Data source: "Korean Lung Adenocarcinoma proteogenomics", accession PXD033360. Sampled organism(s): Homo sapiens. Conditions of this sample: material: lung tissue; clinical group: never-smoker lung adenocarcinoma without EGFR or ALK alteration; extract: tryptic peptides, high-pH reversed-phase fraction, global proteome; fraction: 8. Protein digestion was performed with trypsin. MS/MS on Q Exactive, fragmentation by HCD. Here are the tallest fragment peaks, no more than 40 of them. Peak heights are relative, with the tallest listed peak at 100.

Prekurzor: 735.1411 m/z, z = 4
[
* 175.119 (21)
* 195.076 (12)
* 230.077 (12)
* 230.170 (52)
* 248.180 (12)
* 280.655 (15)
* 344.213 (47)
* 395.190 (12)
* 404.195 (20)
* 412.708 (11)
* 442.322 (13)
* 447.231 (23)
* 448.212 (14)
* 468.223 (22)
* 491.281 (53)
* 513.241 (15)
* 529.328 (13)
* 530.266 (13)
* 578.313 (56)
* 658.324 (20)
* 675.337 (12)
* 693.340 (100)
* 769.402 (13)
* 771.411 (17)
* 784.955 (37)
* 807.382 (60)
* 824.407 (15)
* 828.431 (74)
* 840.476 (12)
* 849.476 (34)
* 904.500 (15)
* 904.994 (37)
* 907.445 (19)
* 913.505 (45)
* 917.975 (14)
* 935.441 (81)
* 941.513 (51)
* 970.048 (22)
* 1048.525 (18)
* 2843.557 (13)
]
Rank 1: [TMT6plex]-NFSDNQLQEGK[TMT6plex]NVIGLQM[Oxidation]GTNR [high, 90%]
Mods: a TMT 6/10/11-plex tag on the N-terminus, a TMT 6/10/11-plex tag on K11 and oxidation on M18
Molecular formula: C118[13C]8H207N35[15N]2O41S
Precursor mass error: +5.9 ppm
Source protein: Transgelin-2 (TAGLN2, P37802)
Residues: 161-182
Species: Homo sapiens
Observed mass: 2936.535 Da
Peak identities: y1+ = 175.119, DN internal = 230.077, whole tag = 230.170, b1+ = 344.213, y4+ = 447.231, b2+ = 491.281, GK[TMT6plex]N internal = 529.328, y5-CH4SO+ = 530.266, b3+ = 578.313, y6-CH4SO+ = 658.324, b4+ = 693.340, y7-CH4SO+ = 771.411, b5+ = 807.382, y8-CH4SO+ = 828.431, a6+ = 907.445, b6+ = 935.441, y9-CH4SO+ = 941.513, b7+ = 1048.525